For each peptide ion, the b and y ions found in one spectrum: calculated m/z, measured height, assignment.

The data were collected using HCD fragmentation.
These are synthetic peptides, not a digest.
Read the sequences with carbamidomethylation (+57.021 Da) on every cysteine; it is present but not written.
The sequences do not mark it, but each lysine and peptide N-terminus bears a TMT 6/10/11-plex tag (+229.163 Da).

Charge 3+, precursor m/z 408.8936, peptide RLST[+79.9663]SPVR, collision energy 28
175.119	87	y1
186.124	7	y3^2+
193.639	20	b1^2+
250.181	6	b2^2+
293.697	26	b3^2+
371.240	74	y3
384.204	20	b4^2+
458.272	100	y4
525.781	25	b7^2+

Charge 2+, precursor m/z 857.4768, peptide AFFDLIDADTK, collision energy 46
301.207	100	b1
376.276	23	y1
448.276	44	b2
477.323	48	y2
592.350	5	y3
595.344	13	b3
663.387	11	y4
710.371	97	b4
778.414	5	y5
823.455	11	b5
891.498	2	y6
936.539	2	b6
1004.583	2	y7
1051.566	5	b7

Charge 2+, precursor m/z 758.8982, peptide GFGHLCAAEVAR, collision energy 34
175.119	76	y1
287.192	27	b1
345.224	60	y3
434.260	22	b2
486.750	41	b7^2+
491.282	32	b3
522.268	45	b8^2+
586.790	100	b9^2+
616.341	18	y6
628.340	60	b4
636.324	23	b10^2+
741.424	36	b5
776.372	32	y7
889.456	37	y8
1043.529	25	b8
1083.536	24	y10
1342.677	30	b11

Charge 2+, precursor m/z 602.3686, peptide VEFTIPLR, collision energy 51
175.119	100	y1
288.203	5	y2
329.239	42	b1
385.256	28	y3
458.281	95	b2
498.340	5	y4
599.388	3	y5
605.350	58	b3
706.397	32	b4
746.456	8	y6
819.481	2	b5
875.499	2	y7

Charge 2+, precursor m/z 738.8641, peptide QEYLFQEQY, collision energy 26
182.081	7	y1
310.140	12	y2
358.229	2	b1
439.182	3	y3
487.271	7	b2
567.241	2	y4
650.335	29	b3
714.309	2	y5
763.419	100	b4
910.487	70	b5
1038.546	48	b6
1167.588	34	b7
1295.647	3	b8